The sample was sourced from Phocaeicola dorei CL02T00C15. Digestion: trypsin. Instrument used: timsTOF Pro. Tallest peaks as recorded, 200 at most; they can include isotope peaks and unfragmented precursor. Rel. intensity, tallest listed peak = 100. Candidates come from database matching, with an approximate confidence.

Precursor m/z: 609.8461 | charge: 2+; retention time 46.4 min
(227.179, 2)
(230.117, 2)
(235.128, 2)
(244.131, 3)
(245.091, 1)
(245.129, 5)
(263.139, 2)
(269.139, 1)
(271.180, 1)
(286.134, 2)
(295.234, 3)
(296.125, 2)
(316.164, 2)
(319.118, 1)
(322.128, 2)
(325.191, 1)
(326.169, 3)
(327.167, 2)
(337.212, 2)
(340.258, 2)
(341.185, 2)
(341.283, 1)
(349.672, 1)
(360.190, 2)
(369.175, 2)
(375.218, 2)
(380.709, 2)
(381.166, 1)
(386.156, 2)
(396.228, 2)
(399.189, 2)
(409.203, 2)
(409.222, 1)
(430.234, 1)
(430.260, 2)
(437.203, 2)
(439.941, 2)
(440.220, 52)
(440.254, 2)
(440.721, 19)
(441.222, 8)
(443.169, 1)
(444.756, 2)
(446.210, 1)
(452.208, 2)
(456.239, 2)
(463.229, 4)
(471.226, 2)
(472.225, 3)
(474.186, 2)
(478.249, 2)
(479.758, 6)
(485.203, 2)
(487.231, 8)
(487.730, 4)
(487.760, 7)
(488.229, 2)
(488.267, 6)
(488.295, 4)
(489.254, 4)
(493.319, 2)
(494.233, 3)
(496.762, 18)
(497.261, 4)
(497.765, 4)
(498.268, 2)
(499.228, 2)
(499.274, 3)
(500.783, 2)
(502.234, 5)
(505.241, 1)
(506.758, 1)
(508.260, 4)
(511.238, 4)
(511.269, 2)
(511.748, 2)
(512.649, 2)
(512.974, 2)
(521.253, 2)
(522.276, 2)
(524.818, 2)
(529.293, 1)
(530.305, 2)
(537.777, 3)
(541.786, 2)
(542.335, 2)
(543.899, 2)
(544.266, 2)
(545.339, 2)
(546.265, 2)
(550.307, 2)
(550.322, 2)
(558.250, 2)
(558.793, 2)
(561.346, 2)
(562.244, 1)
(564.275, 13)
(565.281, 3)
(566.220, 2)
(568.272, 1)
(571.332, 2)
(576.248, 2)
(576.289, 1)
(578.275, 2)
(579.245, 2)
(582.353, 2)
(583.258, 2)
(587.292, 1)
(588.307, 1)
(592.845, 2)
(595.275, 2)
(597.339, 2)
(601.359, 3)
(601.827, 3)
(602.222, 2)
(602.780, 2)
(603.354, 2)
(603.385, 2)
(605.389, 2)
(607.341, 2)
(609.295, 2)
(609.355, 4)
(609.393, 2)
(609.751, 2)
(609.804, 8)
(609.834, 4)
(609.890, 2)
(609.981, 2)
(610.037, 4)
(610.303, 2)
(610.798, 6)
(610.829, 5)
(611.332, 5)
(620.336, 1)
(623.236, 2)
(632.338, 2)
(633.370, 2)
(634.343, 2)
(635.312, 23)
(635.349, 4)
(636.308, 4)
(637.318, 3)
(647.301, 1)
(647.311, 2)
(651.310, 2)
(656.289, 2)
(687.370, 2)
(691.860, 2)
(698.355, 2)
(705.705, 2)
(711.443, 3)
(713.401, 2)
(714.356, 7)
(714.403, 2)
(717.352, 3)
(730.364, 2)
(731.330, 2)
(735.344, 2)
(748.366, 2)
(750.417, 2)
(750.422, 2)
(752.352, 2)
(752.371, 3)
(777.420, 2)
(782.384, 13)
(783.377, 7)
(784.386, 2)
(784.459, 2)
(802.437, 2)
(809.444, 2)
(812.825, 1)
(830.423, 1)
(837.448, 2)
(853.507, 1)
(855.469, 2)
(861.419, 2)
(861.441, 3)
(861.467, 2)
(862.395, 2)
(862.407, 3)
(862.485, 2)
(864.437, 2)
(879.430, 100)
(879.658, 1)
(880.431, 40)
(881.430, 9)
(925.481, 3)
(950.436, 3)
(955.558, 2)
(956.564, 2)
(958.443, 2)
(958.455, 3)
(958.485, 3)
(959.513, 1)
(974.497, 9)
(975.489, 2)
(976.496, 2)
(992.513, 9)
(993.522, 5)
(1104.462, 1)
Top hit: ILIPFATSGGSR - 99%
Chemical formula: C55H91N15O16
Calculated mass: 1217.6768 Da
Error: +0.7 ppm
Intensity explained: 47%
Measured neutral mass: 1217.678 Da
Fragment ions: 227.179 [b2+], 245.129 [y2-NH3+], 316.164 [internal-PFA], 340.258 [b3+], 440.220 [y9++], 440.721 [y9++ M+1], 441.222 [y9++ M+2], 463.229 [y5+], 487.760 [y10-H2O++], 496.762 [y10++], 497.261 [y10++ M+1], 497.765 [y10++ M+2], 498.268 [y10++ M+3], 546.265 [y6-H2O+], 564.275 [y6+], 565.281 [y6+ M+1], 635.312 [y7+], 782.384 [y8+], 861.419 [y9-H2O+], 862.407 [y9-NH3+], 879.430 [y9+], 880.431 [y9+ M+1], 881.430 [y9+ M+2], 974.497 [y10-H2O+], 992.513 [y10+], 993.522 [y10+ M+1]